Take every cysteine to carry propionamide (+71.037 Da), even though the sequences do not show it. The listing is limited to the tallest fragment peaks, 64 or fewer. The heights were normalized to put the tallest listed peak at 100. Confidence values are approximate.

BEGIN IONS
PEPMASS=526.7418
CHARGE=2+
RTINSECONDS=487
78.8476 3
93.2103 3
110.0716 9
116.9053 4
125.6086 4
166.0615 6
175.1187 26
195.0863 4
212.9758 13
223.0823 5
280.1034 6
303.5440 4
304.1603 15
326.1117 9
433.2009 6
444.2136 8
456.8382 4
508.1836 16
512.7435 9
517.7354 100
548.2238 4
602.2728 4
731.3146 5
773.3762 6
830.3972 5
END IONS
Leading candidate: (fo)-HGGPKDEER (90%)
Modifications: formylation on the N-terminus
Formula: C42H65N15O17
Intensity explained: 75%
Order not fixed by the main ion series: P4-K5
Annotation: 175.1187 (y1) | 304.1603 (y2) | 433.2009 (y3) | 548.2238 (y4) | 773.3762 (y6) | 830.3972 (y7) | 444.2136 (y8++) | 166.0615 (b1) | 223.0823 (b2) | 280.1034 (b3) | 602.2728 (b6-H2O) | 731.3146 (b7-H2O) | 195.0863 (a2) | 517.7354 (p-H2O++) | 110.0716 (imm H)

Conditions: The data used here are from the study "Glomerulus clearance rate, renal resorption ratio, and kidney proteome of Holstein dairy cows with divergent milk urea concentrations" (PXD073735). The sample was sourced from Bos taurus. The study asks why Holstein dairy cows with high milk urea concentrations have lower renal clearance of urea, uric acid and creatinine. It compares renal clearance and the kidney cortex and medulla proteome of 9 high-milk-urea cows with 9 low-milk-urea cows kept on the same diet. Sample details: strain: German Holstein; material: kidney cortex and medulla; medium: total mixed ration, 15% crude protein. Peptides were generated by digestion with trypsin. Spectra from Q Exactive HF.